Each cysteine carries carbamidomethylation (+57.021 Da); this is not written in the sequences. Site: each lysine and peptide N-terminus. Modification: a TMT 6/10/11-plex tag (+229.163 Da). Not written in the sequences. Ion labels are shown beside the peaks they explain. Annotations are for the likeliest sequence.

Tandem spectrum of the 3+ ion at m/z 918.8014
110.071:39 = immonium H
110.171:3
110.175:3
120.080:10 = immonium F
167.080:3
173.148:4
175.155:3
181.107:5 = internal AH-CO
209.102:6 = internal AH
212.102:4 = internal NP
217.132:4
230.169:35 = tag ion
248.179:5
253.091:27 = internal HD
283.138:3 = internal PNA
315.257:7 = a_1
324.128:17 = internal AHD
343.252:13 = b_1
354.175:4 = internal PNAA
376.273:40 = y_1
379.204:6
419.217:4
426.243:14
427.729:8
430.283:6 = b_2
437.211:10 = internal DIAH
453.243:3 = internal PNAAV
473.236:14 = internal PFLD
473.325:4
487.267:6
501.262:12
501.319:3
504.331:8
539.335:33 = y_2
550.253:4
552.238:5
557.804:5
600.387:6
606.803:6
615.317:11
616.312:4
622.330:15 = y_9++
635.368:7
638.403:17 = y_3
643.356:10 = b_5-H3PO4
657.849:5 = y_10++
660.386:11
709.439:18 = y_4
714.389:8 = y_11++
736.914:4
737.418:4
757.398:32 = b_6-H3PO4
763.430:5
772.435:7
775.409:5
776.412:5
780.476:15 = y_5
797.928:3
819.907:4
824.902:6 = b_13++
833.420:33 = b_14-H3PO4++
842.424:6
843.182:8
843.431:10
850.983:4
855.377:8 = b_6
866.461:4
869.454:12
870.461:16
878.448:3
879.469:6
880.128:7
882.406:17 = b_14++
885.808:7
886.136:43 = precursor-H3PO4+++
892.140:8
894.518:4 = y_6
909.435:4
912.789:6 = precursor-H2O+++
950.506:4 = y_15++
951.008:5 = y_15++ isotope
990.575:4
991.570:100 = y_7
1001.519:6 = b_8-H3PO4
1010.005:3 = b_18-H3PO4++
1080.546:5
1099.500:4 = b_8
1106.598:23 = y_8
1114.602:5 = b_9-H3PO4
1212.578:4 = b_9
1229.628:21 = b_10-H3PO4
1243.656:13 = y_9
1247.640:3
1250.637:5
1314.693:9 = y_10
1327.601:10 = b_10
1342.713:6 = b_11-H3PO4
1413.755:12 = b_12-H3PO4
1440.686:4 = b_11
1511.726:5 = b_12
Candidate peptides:
#1 ISSGS[Phospho]NPFLDIAHDPNAAVYK - 60%
#2 ISS[Phospho]GSNPFLDIAHDPNAAVYK - 40%
The fragments leave the site open.
Protein match: PH and SEC7 domain-containing protein 2 isoform X1 (psd3l, A0AB32U3R0)
Taxon: Danio rerio

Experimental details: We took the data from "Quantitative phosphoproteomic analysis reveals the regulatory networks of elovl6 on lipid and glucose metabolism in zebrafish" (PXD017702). The sample originates from Danio rerio. Sample conditions: material: liver; extract: IMAC phosphopeptide enrichment; tmt mix: wild type and elovl6 knockout livers. For digestion, trypsin was used. Run on Q Exactive Plus, fragmented with HCD.